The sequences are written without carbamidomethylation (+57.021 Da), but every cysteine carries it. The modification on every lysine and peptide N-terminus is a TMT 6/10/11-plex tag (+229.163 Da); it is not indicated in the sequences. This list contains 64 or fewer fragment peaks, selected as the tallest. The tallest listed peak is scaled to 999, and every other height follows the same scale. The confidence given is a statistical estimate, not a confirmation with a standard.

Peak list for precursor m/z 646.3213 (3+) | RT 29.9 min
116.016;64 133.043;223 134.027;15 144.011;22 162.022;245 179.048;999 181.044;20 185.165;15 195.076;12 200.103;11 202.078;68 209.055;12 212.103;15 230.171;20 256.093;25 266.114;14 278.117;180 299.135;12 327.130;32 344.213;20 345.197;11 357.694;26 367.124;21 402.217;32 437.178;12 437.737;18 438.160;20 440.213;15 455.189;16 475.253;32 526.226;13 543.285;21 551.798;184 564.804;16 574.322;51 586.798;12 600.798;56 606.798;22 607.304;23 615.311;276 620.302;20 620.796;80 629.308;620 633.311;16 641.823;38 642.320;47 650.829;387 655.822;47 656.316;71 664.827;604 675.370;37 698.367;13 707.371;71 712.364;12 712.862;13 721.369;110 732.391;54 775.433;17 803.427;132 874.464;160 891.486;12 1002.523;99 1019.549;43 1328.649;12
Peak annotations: 344.213 b1, 475.253 b2, 574.322 b3, 675.370 b4, 732.391 b5, 803.427 b6, 874.464 b7, 1002.523 b8, 775.433 a6, 133.043 immonium C(cam), 230.171 cleaved tag
Peptide matches:
- NMVTGAAQMDGAIVVCA (prob. 0.90)
Formula: C77[13C]4H138N21[15N]O26S3
Mass error: +0.1 ppm
Explained intensity: 15%
Cleavages seen: 8 of 16
Observed mass: 1935.942 Da
Order not fixed by the main ion series: M9-A17

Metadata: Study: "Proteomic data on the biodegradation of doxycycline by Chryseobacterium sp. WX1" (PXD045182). The sample under study is from Chryseobacterium sp. P567. The sample: strain: WX1; material: cells; time: 24 h; medium: doxycycline degradation medium. Cleaved with trypsin. Fragmentation was carried out by HCD, with Orbitrap Exploris 480 as the instrument.